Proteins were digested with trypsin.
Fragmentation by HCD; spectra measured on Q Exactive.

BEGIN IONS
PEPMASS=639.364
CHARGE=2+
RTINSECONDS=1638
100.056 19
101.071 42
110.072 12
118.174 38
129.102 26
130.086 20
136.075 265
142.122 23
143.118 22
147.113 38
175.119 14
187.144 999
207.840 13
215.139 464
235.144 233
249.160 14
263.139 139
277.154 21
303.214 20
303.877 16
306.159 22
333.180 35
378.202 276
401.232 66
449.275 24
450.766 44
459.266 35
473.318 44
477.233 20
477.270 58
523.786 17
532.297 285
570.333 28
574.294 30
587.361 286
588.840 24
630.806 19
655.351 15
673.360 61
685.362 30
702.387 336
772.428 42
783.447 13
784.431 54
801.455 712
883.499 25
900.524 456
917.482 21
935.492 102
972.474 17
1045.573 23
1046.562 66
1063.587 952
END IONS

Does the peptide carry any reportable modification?
No.

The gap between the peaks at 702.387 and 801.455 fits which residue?
They sit 99.068 apart, and that matches valine (V) (residue mass 99.068).

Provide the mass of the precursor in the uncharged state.
Neutral mass: 1276.713 Da; formula: (m/z − 1.00728) × 2.

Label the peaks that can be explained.
129.102 (y1-H2O) | 130.086 (y1-NH3) | 136.075 (Imm-Y) | 147.113 (y1) | 187.144 (a2) | 215.139 (b2) | 235.144 (int. YV-CO) | 249.160 (int. IY-CO) | 263.139 (int. YV) | 277.154 (int. IY) | 303.214 (y2) | 378.202 (b3) | 401.232 (y7++) | 449.275 (a4) | 450.766 (y8++) | 473.318 (y4) | 477.233 (int. YVVD) | 477.270 (b4) | 523.786 (y9-NH3++) | 532.297 (y9++) | 570.333 (y5-NH3) | 587.361 (y5) | 588.840 (y10++) | 673.360 (b6-H2O) | 685.362 (y6-NH3) | 702.387 (y6) | 783.447 (y7-H2O) | 784.431 (y7-NH3) | 801.455 (y7) | 883.499 (y8-NH3) | 900.524 (y8) | 1045.573 (y9-H2O) | 1046.562 (y9-NH3) | 1063.587 (y9)

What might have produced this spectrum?
1) TIYVVDNGLRK	0.99

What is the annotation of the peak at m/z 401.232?
Ion: y7++. m/z: 401.232. Corresponds to the last 7 residues (VDNGLRK), charge 2+.

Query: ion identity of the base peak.
Ion a2 is the peak at m/z 187.144: the first 2 residues (TI), charge 1+, minus CO.